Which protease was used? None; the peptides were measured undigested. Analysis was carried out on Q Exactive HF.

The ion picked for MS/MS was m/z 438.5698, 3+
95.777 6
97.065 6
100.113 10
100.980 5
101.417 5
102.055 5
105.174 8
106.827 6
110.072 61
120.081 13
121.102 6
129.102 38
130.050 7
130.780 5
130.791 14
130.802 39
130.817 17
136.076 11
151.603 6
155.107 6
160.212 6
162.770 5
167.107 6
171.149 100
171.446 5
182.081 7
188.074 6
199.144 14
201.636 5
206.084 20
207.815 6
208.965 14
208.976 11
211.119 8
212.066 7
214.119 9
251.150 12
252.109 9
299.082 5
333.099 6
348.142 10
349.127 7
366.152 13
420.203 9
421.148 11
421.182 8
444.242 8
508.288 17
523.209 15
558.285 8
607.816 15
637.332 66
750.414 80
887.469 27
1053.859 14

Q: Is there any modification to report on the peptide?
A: No.

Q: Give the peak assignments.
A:
E immonium: 102.055
H immonium: 110.072
Y immonium: 136.076
a2: 171.149
y1: 182.081
b2: 199.144
internal VN: 214.119
internal HL: 251.150
internal NH: 252.109
internal NNH: 366.152
y7++: 444.242
y4: 508.288
y9++: 558.285
y10++: 607.816
y5: 637.332
y6: 750.414
y7: 887.469

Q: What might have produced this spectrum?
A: VVNNHLEVARY
ID confidence: 0.99
Also possible: none in contention

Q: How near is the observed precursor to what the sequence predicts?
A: The mass error is -0.9 ppm, as the calculated m/z is 438.5702.

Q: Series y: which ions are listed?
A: y1, y4, y5, y6, y7, y9 and y10.